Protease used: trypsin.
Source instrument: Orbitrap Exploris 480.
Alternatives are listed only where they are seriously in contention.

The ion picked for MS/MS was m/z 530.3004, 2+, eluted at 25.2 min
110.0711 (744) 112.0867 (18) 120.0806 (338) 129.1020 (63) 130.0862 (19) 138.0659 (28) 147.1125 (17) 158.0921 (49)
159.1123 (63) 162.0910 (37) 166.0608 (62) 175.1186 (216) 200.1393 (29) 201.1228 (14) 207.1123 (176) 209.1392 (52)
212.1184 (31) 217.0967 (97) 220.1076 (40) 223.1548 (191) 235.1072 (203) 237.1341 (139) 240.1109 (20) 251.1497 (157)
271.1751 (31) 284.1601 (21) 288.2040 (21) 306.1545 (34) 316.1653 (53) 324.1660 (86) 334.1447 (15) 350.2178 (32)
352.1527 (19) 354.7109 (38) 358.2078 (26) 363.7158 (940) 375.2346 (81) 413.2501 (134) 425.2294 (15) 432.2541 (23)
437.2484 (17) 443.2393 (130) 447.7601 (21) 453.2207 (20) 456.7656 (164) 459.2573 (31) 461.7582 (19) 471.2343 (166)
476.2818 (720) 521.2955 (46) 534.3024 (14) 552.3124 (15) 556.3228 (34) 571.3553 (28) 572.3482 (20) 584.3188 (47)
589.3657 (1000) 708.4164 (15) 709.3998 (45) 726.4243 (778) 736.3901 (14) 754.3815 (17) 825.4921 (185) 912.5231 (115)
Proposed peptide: FSVHITSLR (99%)
Mods: none
Monoisotopic mass: 1058.5873 Da
Precursor mass error: -1.0 ppm
Observed mass: 1058.586 Da
Fragment matches: y5 (589.3657); y6^2+ (363.7158); y6 (726.4243); immonium H (110.0711); y4 (476.2818); immonium F (120.0806); y1 (175.1186); b2 (235.1072); internal-HI-CO (223.1548); y7 (825.4921); a2 (207.1123); b4 (471.2343); y8^2+ (456.7656); internal-HI (251.1497); internal-VH (237.1341); y7^2+ (413.2501); b8^2+ (443.2393); y8 (912.5231); b2-H2O (217.0967); internal-SVH (324.1660); y3 (375.2346); b3-H2O (316.1653); internal-VH-CO (209.1392); y1-NH3 (158.0921); b5 (584.3188); p-H2O^2+ (521.2955); y6-NH3 (709.3998); y6-H2O^2+ (354.7109); internal-SVH-H2O (306.1545); a5 (556.3228); internal-VHI (350.2178); y2-NH3 (271.1751); y4-NH3 (459.2573); y5-H2O (571.3553); y3-NH3 (358.2078); y8-H2O^2+ (447.7601); y2 (288.2040); b4-H2O (453.2207); immonium R-NH3 (112.0867); b7-H2O (754.3815); internal-SVHI (437.2484); y6-H2O (708.4164); internal-SL (201.1228)